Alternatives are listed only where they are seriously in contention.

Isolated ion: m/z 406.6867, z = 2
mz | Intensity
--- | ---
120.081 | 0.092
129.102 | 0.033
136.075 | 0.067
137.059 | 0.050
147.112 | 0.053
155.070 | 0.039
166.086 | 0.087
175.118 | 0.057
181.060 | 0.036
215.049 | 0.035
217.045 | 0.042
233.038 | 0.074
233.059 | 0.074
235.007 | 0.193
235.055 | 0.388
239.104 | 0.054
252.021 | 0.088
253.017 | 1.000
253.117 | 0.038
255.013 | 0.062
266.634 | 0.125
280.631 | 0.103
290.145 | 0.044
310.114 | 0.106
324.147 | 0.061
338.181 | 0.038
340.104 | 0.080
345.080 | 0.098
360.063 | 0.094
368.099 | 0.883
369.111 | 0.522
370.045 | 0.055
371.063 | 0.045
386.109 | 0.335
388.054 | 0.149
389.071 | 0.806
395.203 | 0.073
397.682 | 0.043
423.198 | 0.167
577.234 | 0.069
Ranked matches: none found
Measured neutral mass: 811.359 Da

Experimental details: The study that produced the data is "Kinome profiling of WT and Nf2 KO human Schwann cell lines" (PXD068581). Organism: Homo sapiens. Cell lysates (1 mg protein) enriched on multiplexed kinase inhibitor beads (MIB), eluted, reduced, alkylated, trypsin digested, desalted; nanoLC C18 120-min gradient, Orbitrap data-dependent HCD MS/MS. Sample details: strain: hTERT ipn02.3 2lambda Schwann cell line; material: cultured Schwann cells; genotype: NF2 knockout; clone: NF2 knockout clone 3; medium: DMEM with 10% fetal bovine serum; extract: multiplexed kinase inhibitor bead (MIB) enrichment. The peptides come from proteins digested with trypsin. Tandem mass spectra were obtained on Q Exactive HF by means of HCD fragmentation.